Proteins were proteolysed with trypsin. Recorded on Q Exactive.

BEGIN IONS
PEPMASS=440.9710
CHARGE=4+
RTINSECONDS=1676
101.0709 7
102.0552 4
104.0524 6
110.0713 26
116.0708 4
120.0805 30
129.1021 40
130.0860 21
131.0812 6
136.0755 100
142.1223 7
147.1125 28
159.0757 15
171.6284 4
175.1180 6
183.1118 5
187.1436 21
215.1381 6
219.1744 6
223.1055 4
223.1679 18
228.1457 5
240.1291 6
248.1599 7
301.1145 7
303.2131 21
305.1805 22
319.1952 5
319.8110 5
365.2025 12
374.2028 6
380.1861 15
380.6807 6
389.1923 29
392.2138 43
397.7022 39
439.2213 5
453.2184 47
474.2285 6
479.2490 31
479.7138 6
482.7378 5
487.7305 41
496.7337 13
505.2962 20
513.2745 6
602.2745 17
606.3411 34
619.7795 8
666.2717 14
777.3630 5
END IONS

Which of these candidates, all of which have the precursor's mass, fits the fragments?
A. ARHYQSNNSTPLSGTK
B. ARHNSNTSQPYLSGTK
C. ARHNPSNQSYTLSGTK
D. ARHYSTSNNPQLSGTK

The answer is ARHNPSNQSYTLSGTK, option C. Ion types: b and y; matched: 7 for A, 9 for B, 14 for C and 7 for D.

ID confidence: 99%
Assigned peaks: 101.07 is Imm-Q, 110.07 is Imm-H, 116.07 is y2-NH3++, 129.10 is y1-H2O, 130.09 is y1-NH3, 131.08 is internal-GT-CO, 136.08 is Imm-Y, 147.11 is y1, 159.08 is internal-GT, 187.14 is internal-TL-CO, 215.14 is internal-TL, 228.15 is b2, 240.13 is b4++, 248.16 is y2, 305.18 is y3, 365.20 is b3, 374.20 is y4-H2O, 380.19 is b7-H2O++, 380.68 is b7-NH3++, 389.19 is b7++, 392.21 is y4, 453.22 is b8++, 479.25 is b4, 487.73 is b9-H2O++, 496.73 is b9++, 505.30 is y5, 606.34 is y6, 619.78 is b11-H2O++, 777.36 is b7